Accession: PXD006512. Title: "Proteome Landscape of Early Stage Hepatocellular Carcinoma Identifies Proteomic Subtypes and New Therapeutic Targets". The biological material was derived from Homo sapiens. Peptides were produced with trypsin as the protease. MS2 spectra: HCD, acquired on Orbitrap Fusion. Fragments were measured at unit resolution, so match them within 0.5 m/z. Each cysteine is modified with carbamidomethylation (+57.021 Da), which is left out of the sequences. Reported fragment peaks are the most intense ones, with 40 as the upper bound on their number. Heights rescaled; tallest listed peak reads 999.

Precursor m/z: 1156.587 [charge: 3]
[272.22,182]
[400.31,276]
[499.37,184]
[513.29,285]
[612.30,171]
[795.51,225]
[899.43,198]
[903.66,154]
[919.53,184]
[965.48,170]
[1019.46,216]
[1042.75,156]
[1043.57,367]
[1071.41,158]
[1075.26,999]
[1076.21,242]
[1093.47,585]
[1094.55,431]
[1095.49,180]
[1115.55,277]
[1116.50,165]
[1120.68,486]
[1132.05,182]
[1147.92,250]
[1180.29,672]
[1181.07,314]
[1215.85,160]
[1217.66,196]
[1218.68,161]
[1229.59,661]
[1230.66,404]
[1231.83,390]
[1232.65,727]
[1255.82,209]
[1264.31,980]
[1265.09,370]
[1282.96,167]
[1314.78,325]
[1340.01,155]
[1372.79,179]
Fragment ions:
| m/z | ion |
|---|---|
| 272.22 | y_2 +PR |
| 400.31 | y_3 +K |
| 919.53 | y_8 |
| 795.51 | y_14(2+) |
| 1075.26 | y_19(2+) |
| 1180.29 | y_21(2+) +PL |
| 1215.85 | y_22(2+) +A |
| 1264.31 | y_23(2+) +P |
| 1314.78 | y_24(2+) +T |
| 612.30 | b_6 |
| 499.37 | y_4 or b_5 |
Ranked matches: {"VTGIQLLNTPAPLPTSCNPSDM(ox)SHGYVTVKPR at M+1": "80%"}